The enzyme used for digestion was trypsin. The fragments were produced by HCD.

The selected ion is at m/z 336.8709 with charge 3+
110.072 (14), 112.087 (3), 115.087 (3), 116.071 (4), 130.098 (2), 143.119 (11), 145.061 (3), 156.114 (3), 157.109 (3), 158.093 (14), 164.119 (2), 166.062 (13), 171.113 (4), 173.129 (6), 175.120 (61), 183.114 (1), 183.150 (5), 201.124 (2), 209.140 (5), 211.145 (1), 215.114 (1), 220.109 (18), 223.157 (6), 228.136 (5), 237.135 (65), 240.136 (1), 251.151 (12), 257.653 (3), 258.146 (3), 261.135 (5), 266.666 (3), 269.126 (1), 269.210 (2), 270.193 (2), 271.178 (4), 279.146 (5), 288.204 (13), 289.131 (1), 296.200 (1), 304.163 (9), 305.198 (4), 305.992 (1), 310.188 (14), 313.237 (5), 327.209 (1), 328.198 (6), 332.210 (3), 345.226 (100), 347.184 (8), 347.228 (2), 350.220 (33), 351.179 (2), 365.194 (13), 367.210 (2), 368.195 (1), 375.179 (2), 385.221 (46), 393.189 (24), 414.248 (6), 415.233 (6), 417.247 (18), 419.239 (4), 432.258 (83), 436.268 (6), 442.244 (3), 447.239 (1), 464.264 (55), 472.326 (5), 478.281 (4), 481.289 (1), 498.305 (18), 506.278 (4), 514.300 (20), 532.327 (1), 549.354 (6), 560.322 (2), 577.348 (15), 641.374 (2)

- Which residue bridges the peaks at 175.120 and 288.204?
  Between the peaks lies a gap of 113.084, matching leucine or isoleucine (L/I), for which the residue mass is 113.084.

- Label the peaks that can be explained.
  175.12 is y1; 288.20 is y2; 345.23 is y3; 432.26 is y4; 237.14 is b2; 350.22 is b3; 464.26 is b4; 577.35 is b5; 157.11 is y1-H2O; 158.09 is y1-NH3; 270.19 is y2-H2O; 271.18 is y2-NH3; 328.20 is y3-NH3; 414.25 is y4-H2O; 415.23 is y4-NH3; 641.37 is y6-H2O; 332.21 is b3-H2O; 447.24 is b4-NH3; 560.32 is b5-NH3; 209.14 is a2; 436.27 is a4; 549.35 is a5; 143.12 is GL-CO internal; 145.06 is SG internal; 171.11 is GL internal; 173.13 is IS-CO internal; 183.11 is IS-H2O internal; 201.12 is IS internal; 223.16 is HI-CO internal; 228.14 is IN internal; 240.14 is ISG-H2O internal; 251.15 is HI internal; 258.15 is ISG internal; 365.19 is HIN internal; 478.28 is HINI internal; 110.07 is imm. H; 112.09 is imm. R-NH3

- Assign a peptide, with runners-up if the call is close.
  VHINISGLR
How sure: 99%
Lower-ranked matches: none

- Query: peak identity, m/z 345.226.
  Ion: y3. m/z: 345.226. Corresponds to the last 3 residues (GLR), charge 1+.

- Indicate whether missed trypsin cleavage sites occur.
  Zero.

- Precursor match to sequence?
  The calculated value is m/z 336.8698, and the resulting error is +3.2 ppm.

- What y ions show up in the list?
  y1, y2, y3 and y4.